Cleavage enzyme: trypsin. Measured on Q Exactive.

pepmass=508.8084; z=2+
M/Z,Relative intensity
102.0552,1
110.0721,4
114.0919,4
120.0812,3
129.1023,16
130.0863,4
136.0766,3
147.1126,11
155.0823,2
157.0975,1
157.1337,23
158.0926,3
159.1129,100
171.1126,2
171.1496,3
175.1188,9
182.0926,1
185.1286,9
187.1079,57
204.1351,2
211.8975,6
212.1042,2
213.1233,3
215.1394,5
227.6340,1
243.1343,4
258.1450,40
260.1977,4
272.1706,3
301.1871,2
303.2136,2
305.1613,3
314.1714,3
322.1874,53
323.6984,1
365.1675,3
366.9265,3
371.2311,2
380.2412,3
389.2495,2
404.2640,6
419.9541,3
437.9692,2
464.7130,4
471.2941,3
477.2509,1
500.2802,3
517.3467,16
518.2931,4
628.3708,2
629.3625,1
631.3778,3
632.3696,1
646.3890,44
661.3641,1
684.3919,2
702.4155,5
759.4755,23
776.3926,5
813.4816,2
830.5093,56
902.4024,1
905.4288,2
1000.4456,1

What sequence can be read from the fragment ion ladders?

The precursor, m/z 508.8084 with charge state 2+, has neutral mass 1015.602 Da.

y ions: C-terminus first, starting mass water plus a proton (19.018):
y1 147.1126: +128.0948 = K
y2 303.2136: +156.1010 = R
y3 404.2640: +101.0504 = T
y4 517.3467: +113.0827 = L/I
y5 646.3890: +129.0423 = E
y6 759.4755: +113.0865 = L/I
y7 830.5093: +71.0338 = A
Mass difference, last y ion to MH+: 186.10 = a gap that may be S + V (this step gives no order)

The b series is read from the N-terminus and starts from a proton (1.007):
b2 187.1079: +186.1006 = a gap that may be S + V (this step gives no order)
b3 258.1450: +71.0371 = A
b4 371.2311: +113.0861 = L/I

Result: [186.1006]ALELTRK, incomplete where a mass is shown. Any L could be I.

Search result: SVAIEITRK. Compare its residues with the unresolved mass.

186.1006 Da is SV, whose residues add up to 186.100.
Peptide mass: 1015.603 Da (calculated).

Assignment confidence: 99%
Assigned peaks:
159.1129: a2
187.1079: b2
830.5093: y7
646.3890: y5
258.1450: b3
157.1337: AI-CO internal
759.4755: y6
517.3467: y4
129.1023: y1-H2O
147.1126: y1
185.1286: AI internal
404.2640: y3
215.1394: IT internal
243.1343: IE internal
130.0863: y1-NH3
380.2412: y6^2
500.2802: EITR internal
314.1714: AIE internal
628.3708: y5-H2O
171.1126: VA internal
813.4816: y7-NH3
303.2136: y2
371.2311: b4
323.6984: y5^2
629.3625: y5-NH3
102.0552: imm(E)